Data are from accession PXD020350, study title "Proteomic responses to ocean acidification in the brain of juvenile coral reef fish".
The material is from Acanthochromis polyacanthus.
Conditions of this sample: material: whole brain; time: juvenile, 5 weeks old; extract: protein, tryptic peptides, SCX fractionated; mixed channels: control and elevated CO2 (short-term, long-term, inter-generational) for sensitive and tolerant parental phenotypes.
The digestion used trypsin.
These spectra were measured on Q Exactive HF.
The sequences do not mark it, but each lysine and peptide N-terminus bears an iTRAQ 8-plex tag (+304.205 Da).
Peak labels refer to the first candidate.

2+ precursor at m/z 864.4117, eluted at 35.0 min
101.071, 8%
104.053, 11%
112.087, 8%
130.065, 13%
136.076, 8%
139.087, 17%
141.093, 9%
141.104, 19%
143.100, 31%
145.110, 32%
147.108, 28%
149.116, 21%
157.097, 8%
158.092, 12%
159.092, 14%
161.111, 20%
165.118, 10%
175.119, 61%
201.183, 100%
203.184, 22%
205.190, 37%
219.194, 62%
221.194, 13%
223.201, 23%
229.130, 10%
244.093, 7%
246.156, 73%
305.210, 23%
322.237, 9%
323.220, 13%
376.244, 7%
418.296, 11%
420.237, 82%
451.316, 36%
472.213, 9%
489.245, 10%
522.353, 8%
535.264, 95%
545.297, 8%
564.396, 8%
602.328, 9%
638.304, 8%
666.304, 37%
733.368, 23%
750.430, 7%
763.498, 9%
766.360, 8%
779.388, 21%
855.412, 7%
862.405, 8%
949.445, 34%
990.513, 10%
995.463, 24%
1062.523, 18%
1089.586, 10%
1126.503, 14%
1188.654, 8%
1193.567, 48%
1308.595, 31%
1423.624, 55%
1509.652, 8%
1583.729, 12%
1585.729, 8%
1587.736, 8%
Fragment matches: {"y1": 175.119, "y2": 246.156, "y4": 489.245, "y5": 602.328, "y6": 733.368, "y7": 862.405, "y8": 949.445, "y9": 1062.523, "y10": 1193.567, "y11": 1308.595, "b1": 420.237, "b2": 535.264, "b3": 666.304, "b4": 779.388, "b6": 995.463, "b7": 1126.503, "y1-NH3": 158.092, "y2-NH3": 229.130, "y4-NH3": 472.213, "a3": 638.304, "precursor-H2O²⁺": 855.412, "int. NE": 244.093, "Imm-M": 104.053, "Imm-R-NH3": 112.087, "whole tag": 305.210}
Putative peptide: DDMISEMLNEAR
How sure: almost certain
Precursor mass error: -4.9 ppm | Cleavages seen: 10 of 11 | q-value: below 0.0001 | Neutral mass: 1726.809 Da | Residues the ladder does not order: N9-E10